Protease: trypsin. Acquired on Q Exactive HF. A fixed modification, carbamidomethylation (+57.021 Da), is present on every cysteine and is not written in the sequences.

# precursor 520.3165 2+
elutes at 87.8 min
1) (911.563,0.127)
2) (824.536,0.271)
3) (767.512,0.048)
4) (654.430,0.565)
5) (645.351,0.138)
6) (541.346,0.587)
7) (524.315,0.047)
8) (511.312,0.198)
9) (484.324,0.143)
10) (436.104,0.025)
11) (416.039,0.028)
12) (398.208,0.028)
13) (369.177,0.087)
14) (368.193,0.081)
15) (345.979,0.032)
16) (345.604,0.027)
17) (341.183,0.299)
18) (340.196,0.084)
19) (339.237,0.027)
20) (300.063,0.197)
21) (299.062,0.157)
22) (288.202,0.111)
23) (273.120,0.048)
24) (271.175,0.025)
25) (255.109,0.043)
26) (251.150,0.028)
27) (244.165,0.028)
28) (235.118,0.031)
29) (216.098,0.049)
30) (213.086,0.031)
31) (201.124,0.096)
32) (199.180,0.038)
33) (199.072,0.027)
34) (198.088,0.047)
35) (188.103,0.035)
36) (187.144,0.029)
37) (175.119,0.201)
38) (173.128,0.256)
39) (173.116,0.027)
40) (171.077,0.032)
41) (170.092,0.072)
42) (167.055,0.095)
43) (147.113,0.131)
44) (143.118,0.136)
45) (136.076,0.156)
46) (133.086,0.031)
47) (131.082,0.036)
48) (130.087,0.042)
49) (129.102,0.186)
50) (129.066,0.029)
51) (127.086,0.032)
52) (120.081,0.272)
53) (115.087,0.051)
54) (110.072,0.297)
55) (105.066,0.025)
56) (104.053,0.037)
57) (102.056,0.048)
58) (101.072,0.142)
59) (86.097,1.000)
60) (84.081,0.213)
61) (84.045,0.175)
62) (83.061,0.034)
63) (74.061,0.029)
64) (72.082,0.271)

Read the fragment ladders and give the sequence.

Taking the precursor at m/z 520.3165 with its charge of 2+, we get a neutral mass of 1038.618 Da.

From a start of water plus a proton (19.018), the y ions read from the C-terminal end:
y1 175.119: +156.101 = R
y2 288.202: +113.083 = L/I
y4 484.324: +196.122 = a gap consistent with P + V
y5 541.346: +57.022 = G
y6 654.430: +113.084 = L/I
y7 767.512: +113.082 = L/I
y8 824.536: +57.024 = G
y9 911.563: +87.027 = S
What is left from the last y ion to MH+: 128.06 = Q

Stepping through the b ions from the N-terminus, beginning from a proton (1.007):
b2 216.098: +215.091 = a gap consistent with N + T, or Q + S
b3 273.120: +57.022 = G

Together the steps give QSGLLG[196.122]LR, with each open stretch written as its mass. Leu and Ile weigh the same, so both are written L.

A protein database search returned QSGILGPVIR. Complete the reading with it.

196.122 = PV (calculated 196.121)
Calculated mass 1038.619 Da; observed 1038.618 Da.

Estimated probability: 99%
What each peak is: imm. V (72.08); imm. Q-NH3 (84.05); imm. L/I (86.10); a1 (101.07); y1 (175.12); a2 (188.10); b2-H2O (198.09); b2-NH3 (199.07); b2 (216.10); b3-H2O (255.11); y5++ (271.18); b3 (273.12); y2 (288.20); b4-H2O (368.19); b4-NH3 (369.18); y4 (484.32); precursor-H2O++ (511.31); y5-NH3 (524.32); y5 (541.35); y6 (654.43); y7 (767.51); y8 (824.54); y9 (911.56)